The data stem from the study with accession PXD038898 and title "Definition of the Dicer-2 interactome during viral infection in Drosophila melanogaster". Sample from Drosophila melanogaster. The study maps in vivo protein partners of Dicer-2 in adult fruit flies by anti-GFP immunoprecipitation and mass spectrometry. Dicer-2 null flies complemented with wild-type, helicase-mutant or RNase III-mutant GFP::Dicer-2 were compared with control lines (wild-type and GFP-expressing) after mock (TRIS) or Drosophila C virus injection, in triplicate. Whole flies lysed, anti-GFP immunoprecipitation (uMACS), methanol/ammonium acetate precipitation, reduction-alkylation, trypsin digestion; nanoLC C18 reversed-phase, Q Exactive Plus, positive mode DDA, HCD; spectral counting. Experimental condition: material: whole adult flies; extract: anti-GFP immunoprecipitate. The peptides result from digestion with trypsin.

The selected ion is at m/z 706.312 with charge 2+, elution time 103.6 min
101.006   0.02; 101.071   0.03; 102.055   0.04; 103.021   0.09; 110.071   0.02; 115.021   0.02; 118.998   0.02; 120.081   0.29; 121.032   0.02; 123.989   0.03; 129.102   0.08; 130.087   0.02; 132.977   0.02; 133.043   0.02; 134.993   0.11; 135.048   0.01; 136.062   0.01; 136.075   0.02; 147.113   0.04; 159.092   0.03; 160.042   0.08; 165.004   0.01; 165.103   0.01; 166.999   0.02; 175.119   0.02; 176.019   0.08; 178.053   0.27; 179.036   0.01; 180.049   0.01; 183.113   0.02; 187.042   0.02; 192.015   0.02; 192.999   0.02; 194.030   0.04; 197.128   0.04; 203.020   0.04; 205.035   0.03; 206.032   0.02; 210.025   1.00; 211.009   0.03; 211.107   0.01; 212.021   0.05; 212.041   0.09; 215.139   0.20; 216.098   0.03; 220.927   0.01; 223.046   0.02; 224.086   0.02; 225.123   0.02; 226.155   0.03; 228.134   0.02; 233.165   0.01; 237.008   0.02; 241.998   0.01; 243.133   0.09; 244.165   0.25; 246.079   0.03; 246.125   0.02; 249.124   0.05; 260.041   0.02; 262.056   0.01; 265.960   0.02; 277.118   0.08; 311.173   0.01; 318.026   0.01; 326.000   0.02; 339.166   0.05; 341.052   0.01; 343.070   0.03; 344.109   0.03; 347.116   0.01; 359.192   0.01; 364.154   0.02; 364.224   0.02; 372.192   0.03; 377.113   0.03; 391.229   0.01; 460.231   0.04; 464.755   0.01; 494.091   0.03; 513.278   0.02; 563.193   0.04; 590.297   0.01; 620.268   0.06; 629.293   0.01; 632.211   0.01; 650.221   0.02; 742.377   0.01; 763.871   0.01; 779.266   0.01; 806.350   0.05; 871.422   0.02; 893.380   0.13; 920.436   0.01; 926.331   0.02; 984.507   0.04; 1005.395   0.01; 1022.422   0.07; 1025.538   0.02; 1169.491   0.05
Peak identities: 147.11 -> y1 +K, 244.17 -> y2 +P, 359.19 -> y3 +D, 620.27 -> y5 +C(+57.02)T, 806.35 -> y6 +W, 893.38 -> y7 +S, 1022.42 -> y8 +E, 1169.49 -> y9 +F, 243.13 -> b2 +EL, 129.10 -> y1-H2O, 130.09 -> y1-NH3, 226.16 -> y2-H2O, 1005.40 -> y8-NH3, 225.12 -> b2-H2O, 372.19 -> b3-H2O, 102.06 -> a1, 215.14 -> a2, 377.11 -> internal C(+57.02)TD, 563.19 -> internal ESWC(+57.02), 120.08 -> imm(F), 133.04 -> imm(C(cam)), 159.09 -> imm(W)
Peptide matches:
  ELFESWC(+57.02)TDPK 0.99
PTMs: carbamidomethylation on C7 | Explained intensity: 33% | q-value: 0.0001 | Protein match: Cleavage and polyadenylation specificity factor 73 (Cpsf73, Q9VE51) | Residues: 345-355 | Stretches of unproven order: E1-L2, C7-T8